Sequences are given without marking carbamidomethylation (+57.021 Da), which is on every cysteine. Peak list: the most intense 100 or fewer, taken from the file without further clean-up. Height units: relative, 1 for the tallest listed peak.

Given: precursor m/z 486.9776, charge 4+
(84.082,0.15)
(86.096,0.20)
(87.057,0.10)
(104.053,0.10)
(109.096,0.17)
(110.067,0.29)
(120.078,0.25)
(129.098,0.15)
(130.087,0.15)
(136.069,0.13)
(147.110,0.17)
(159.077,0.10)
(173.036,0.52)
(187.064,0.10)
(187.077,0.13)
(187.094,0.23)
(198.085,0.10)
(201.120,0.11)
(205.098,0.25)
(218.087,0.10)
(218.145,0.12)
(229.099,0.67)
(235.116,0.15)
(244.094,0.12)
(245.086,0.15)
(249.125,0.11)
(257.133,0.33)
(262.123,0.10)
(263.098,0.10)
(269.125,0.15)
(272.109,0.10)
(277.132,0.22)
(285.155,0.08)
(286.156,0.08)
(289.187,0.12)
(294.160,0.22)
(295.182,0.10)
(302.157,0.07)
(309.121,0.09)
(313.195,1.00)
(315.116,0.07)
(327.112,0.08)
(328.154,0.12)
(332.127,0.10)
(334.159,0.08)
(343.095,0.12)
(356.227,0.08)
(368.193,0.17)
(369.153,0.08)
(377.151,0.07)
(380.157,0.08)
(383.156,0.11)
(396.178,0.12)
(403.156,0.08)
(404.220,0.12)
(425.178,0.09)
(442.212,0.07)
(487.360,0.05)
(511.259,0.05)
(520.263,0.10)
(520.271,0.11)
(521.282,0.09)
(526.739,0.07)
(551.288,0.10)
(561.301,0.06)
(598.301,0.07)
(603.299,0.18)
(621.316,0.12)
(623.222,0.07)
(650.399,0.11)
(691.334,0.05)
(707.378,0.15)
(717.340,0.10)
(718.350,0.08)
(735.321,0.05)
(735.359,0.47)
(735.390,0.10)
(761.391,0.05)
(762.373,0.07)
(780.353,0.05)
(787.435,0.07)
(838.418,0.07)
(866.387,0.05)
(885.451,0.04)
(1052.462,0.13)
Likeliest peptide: HRPETNMADLDNFDAAK
Probability correct: 0.99
Mods: none
Calculated mass: 1943.8796 Da
Mass error: +0.9 ppm
Share of listed intensity explained: 26%
Neutral mass: 1943.881 Da
Residues whose order the peaks leave open: H1-E4, A8-D9, D11-N12
Assignments:
| m/z | ion |
|---|---|
| 84.082 | imm(K-17) |
| 86.096 | imm(L/I) |
| 87.057 | imm(N) |
| 104.053 | imm(M) |
| 120.078 | imm(F) |
| 130.087 | y1-17 |
| 147.110 | y1 |
| 201.120 | y2-17 |
| 289.187 | y3 |
| 302.157 | b5-18(2+) |
| 328.154 | int PET |
| 404.220 | y4 |
| 520.263 | b4 |
| 526.739 | b9(2+) |
| 551.288 | y5 |
| 603.299 | b5-18 |
| 621.316 | b5 |
| 717.340 | b6-18 |
| 718.350 | b6-18 M+1 |
| 735.359 | b6 |
| 780.353 | y7 |
| 866.387 | b7 |
| 1052.462 | b9 |

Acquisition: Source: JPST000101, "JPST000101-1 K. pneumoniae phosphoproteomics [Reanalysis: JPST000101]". Source organism: Klebsiella pneumoniae. Conditions of this sample: extract: phosphopeptide enrichment. Digestion protease: trypsin. MS instrument: TripleTOF 5600.